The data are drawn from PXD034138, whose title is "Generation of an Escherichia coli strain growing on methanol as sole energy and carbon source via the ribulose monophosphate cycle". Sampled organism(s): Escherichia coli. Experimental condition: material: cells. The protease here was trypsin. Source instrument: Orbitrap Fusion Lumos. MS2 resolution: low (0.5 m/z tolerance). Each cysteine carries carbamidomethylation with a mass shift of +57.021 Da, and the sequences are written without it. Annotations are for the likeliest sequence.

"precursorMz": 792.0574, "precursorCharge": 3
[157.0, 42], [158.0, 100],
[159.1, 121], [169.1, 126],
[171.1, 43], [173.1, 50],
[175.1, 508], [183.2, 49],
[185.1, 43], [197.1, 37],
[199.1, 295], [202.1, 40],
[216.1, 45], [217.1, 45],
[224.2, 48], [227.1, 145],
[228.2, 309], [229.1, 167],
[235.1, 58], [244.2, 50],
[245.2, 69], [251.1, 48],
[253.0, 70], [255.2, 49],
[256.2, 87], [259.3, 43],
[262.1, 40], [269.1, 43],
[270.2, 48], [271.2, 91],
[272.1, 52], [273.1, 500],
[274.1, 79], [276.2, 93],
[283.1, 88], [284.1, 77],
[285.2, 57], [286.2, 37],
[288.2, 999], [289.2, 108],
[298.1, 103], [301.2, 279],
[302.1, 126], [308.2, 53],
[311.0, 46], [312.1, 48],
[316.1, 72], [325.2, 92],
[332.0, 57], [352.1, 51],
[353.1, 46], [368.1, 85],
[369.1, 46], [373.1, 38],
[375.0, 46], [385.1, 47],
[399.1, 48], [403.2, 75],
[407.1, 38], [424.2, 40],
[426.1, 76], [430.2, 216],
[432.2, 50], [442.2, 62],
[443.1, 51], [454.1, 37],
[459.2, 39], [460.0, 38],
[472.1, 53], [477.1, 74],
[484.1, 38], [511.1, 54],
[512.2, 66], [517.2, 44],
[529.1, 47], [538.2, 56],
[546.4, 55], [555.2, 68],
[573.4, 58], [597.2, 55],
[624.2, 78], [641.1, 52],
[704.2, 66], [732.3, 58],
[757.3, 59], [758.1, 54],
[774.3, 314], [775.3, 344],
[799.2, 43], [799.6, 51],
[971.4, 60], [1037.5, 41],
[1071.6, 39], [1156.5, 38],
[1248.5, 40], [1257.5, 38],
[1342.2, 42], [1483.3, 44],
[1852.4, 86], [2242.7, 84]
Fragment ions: y1-NH3 (158.0) | imm. W (159.1) | y1 (175.1) | y3^2+ (202.1) | y2-H2O (270.2) | y2-NH3 (271.2) | a2 (273.1) | b2-H2O (283.1) | y2 (288.2) | b2 (301.2) | y3 (403.2) | b3-H2O (430.2) | b7^2+ (460.0) | y5 (573.4) | b6 (732.3) | y7 (799.6) | y9 (971.4) | y18^2+ (1037.5)
Rank 1: HYFGINWDRDVATPEVADIR
Assignment confidence: 99%
Next best: none close
Mods: none; Elemental formula: C107H156N30O32; Calculated monoisotopic mass: 2373.1502 Da; Explained intensity: 36%; Organism: Escherichia coli